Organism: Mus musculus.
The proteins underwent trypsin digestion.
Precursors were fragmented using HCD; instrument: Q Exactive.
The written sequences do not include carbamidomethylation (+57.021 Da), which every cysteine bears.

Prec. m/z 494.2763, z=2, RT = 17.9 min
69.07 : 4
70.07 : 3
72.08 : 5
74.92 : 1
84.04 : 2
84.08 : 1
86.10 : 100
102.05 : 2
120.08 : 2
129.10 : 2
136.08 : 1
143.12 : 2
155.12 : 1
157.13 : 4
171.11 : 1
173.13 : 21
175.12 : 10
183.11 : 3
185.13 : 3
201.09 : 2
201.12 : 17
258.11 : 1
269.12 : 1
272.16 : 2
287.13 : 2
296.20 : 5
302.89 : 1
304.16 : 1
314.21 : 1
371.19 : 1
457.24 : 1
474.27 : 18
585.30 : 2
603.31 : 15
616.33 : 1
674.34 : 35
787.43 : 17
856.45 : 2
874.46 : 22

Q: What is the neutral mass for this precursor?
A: First m/z − 1.00728, then × 2: 986.538 Da.

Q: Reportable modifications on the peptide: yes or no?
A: No reportable modification.

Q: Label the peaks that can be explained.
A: 175.12: y1 +R; 304.16: y2 +E; 474.27: y4 +GI; 603.31: y5 +E; 674.34: y6 +A; 787.43: y7 +I; 874.46: y8 +S; 201.12: b2 +IS; 314.21: b3 +I; 287.13: y2-NH3; 457.24: y4-NH3; 585.30: y5-H2O; 856.45: y8-H2O; 183.11: b2-H2O; 296.20: b3-H2O; 173.13: a2; 143.12: GI-CO internal; 157.13: IA-CO internal; 171.11: GI internal; 185.13: IA internal; 201.09: AE internal; 258.11: AEG internal; 272.16: SIA internal; 371.19: IAEG internal; 84.04: E-H2O immonium; 86.10: L/I immonium; 102.05: E immonium

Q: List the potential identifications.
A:
* ISIAEGIER [99%]

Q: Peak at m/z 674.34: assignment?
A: What appears at m/z 674.34 is y6, namely the last 6 residues (AEGIER), charge 1+.